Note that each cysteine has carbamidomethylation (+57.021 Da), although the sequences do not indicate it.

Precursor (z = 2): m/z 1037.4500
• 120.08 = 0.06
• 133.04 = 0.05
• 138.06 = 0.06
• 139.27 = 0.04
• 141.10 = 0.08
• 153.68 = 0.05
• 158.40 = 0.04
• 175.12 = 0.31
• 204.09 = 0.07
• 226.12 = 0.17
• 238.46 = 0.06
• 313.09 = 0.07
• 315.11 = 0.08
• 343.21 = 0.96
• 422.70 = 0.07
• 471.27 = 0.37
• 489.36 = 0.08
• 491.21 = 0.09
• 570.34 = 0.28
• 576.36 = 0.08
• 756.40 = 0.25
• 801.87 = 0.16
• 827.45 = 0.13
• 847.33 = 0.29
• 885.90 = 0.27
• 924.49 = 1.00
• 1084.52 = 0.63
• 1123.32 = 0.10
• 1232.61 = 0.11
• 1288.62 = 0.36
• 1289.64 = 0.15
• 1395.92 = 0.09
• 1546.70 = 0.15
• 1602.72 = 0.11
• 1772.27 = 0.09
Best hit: [Carbamyl]-MEPAGPCGFCPAGEVQPAR
Confidence: 0.99
Modifications: carbamylation on the N-terminus; Elemental formula: C86H132N26O28S3; Calculated monoisotopic mass: 2072.8867 Da; Share of listed intensity explained: 75%; Cleavages seen: 11 of 18; Organism: Homo sapiens; Observed mass: 2072.885 Da; Order taken from the database: M1-E2, P3-A4, G5-C7, G8-F9, G13-E14, P17-A18
Fragment annotation: 120.08 (immonium F) | 133.04 (immonium C(cam)) | 175.12 (y(1)) | 226.12 (internal QP) | 315.11 (internal GPC) | 343.21 (y(3)) | 471.27 (y(4)) | 570.34 (y(5)) | 756.40 (y(7)) | 801.87 (y(15)^2) | 827.45 (y(8)) | 885.90 (y(17)^2) | 924.49 (y(9)) | 1084.52 (y(10)) | 1288.62 (y(12)) | 1602.72 (y(15))

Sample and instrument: Sample organism: Homo sapiens. Sample conditions: strain: HEK293T; material: cells; method: Q Exactive, data-dependent MS/MS. Proteolytic enzyme: trypsin. How were the ions fragmented? By HCD.